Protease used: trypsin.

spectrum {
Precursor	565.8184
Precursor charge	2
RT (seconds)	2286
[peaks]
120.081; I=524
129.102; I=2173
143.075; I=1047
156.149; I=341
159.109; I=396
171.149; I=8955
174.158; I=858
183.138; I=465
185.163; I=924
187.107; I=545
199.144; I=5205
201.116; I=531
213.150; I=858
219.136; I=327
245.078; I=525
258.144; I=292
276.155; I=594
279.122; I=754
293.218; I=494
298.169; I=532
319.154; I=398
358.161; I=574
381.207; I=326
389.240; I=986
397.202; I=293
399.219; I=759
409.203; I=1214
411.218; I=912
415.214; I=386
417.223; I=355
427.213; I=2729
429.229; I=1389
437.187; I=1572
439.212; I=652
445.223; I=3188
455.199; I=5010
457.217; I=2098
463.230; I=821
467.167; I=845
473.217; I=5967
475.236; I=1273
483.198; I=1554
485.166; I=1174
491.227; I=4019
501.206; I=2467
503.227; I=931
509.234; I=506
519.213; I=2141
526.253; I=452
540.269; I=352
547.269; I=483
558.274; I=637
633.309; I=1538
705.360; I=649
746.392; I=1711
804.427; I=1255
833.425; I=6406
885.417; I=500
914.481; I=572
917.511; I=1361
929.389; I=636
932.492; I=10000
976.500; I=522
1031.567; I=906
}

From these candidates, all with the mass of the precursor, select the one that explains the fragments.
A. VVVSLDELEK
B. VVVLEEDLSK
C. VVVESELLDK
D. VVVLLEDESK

VVVSLDELEK, choice A.

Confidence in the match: 0.99
Annotated peaks:
m/z 129.102: y(1)-H2O
m/z 171.149: a(2)
m/z 199.144: b(2)
m/z 258.144: y(2)-H2O
m/z 276.155: y(2)
m/z 358.161: int. LDE
m/z 389.240: y(3)
m/z 633.309: y(5)
m/z 746.392: y(6)
m/z 833.425: y(7)
m/z 914.481: y(8)-H2O
m/z 932.492: y(8)
m/z 1031.567: y(9)